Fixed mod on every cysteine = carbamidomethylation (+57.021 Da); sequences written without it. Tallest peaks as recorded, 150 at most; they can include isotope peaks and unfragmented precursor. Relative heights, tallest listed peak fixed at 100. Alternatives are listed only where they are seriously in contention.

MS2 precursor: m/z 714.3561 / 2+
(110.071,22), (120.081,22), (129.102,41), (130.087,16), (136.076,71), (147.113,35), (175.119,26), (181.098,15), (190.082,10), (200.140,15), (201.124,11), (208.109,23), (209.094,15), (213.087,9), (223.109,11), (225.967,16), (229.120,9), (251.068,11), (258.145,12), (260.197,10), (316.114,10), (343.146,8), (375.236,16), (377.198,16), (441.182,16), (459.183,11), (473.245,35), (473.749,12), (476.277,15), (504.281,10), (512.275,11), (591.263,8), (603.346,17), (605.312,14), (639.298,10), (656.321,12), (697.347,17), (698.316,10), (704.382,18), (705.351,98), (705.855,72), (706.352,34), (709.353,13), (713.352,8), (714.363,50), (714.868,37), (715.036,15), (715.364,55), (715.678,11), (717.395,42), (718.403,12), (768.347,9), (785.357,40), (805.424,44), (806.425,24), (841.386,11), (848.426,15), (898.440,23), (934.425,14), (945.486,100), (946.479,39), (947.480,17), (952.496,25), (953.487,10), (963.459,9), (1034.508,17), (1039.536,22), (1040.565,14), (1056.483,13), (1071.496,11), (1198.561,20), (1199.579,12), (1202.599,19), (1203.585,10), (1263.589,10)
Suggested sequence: QPYSFTVEVTEK - 99%
Modifications: none | Calculated monoisotopic mass: 1426.6980 Da | Precursor mass error: -0.3 ppm
Ion assignments:
120.081: imm F
129.102: y1-H2O
130.087: y1-NH3
136.076: imm Y
147.113: y1
201.124: int(TV)
208.109: b2-H2O
209.094: b2-NH3
229.120: int(VE)
258.145: y2-H2O
377.198: y3
459.183: b4-NH3
476.277: y4
605.312: y5
704.382: y6
705.351: precursor-H2O++
705.855: precursor-H2O++ M+1
706.352: precursor-H2O++ M+2
805.424: y7
806.425: y7 M+1
934.425: b8-H2O
952.496: y8
1039.536: y9
1202.599: y10
1263.589: b11-H2O

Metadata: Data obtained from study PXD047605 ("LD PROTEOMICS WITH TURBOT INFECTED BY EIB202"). Derived from Scophthalmus maximus. Conditions of this sample: material: liver lipid droplets; time: 48 hours post-injection; treatment: PBS injection (control). Digestion was done with trypsin. Fragmentation was carried out by HCD, with Q Exactive HF as the instrument.